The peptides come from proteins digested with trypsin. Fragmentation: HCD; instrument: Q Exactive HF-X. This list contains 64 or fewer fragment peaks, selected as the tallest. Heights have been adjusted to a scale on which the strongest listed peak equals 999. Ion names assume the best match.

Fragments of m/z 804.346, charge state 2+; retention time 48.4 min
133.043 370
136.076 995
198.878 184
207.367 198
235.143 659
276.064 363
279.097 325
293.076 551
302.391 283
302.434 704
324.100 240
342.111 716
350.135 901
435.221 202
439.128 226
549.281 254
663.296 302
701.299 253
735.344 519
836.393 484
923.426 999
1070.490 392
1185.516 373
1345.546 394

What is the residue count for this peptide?
Its length is 13 residues.

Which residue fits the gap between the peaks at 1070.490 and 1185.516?
Taking the difference yields 115.026, in agreement with aspartate (D), residue mass 115.027.

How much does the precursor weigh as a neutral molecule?
1606.677 Da = 2 × (m/z − 1.00728).

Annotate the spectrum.
y4 (549.281); y6 (735.344); y7 (836.393); y8 (923.426); y9 (1070.490); y10 (1185.516); y11 (1345.546); a2 (235.143); int C(cam)D (276.064); int YC(cam) (324.100); int DFS (350.135); int YC(cam)D (439.128); Imm-C(cam) (133.043); Imm-Y (136.076)

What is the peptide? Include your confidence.
1. VYC(cam)DFSTGETC(cam)IR | very high

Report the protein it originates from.
Collagen alpha-2(I) chain (COL1A2, P08123), residues 1193 to 1205.

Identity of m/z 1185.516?
The identity of the m/z 1185.516 peak is y10: the last 10 residues (DFSTGETCIR), charge 1+.

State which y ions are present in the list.
y4, y6, y7, y8, y9, y10 and y11.